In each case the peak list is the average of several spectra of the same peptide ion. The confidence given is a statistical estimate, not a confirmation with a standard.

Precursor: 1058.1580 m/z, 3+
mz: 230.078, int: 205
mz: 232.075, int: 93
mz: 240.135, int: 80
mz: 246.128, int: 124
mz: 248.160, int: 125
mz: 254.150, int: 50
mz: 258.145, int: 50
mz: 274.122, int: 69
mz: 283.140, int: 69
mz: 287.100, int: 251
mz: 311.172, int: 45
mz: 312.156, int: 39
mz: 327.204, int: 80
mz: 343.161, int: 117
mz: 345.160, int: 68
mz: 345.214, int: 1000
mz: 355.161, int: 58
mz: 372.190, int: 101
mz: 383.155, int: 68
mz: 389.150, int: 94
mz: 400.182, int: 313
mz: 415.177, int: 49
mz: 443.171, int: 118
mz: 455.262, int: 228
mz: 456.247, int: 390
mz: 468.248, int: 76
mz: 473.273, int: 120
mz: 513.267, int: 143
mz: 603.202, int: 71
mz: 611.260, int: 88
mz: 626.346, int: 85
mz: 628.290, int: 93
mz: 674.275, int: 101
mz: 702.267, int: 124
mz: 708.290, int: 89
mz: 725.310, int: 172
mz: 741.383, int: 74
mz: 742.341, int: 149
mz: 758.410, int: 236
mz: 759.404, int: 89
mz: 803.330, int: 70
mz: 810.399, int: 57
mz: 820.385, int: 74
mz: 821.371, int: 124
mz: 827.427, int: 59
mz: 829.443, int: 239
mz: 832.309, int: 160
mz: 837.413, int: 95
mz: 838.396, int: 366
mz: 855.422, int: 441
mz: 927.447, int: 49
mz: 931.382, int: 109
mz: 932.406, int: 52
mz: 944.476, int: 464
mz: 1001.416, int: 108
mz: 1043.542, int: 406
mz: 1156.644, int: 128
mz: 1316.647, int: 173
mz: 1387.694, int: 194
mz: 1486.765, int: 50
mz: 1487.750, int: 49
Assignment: NDGLIDNLPQ[Deamidated]GC[Carbamidomethyl]C[Carbamidomethyl]VEVAC[Carbamidomethyl]LVDAN[Deamidated]GIQPTK 85% / NDGLIDN[Deamidated]LPQGC[Carbamidomethyl]C[Carbamidomethyl]VEVAC[Carbamidomethyl]LVDAN[Deamidated]GIQPTK 15%
These differ only in where the modification sits.
Modifications: deamidation on Q10, carbamidomethylation on C12, carbamidomethylation on C13, carbamidomethylation on C18 and deamidation on N23
Monoisotopic mass: 3171.4523 Da
Backbone bonds with an ion: 18 of 28
From protein: Alpha-galactosidase (melA, P06720)
Protein positions: 349-377
Species: Escherichia coli
Order not fixed by the main ion series: N1-D2, P9-E15, N23-I25, T28-K29
Peak labels (top candidate):
230.078 b2
232.075 internal AC[Carbamidomethyl]
246.128 internal C[Carbamidomethyl]L-CO
248.160 y2
274.122 internal C[Carbamidomethyl]L
287.100 b3
327.204 y3-H2O
343.161 internal IDN
345.160 internal AC[Carbamidomethyl]L
345.214 y3
372.190 a4
383.155 b4-NH3
389.150 internal C[Carbamidomethyl]VE
400.182 b4
455.262 y4-H2O
456.247 y4-NH3
473.273 y4
513.267 b5
611.260 b6-NH3
626.346 y6-NH3
628.290 b6
725.310 b7-NH3
741.383 y7-NH3
742.341 b7
758.410 y7
759.404 y7 13C
827.427 a8
829.443 y8
837.413 b8-H2O
838.396 b8-NH3
855.422 b8
927.447 y9-NH3
944.476 y9
1043.542 y10
1156.644 y11
1316.647 y12
1387.694 y13
1486.765 y14
1487.750 y14 13C

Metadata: The biological material was derived from Escherichia coli. The experiment used HCD for fragmentation.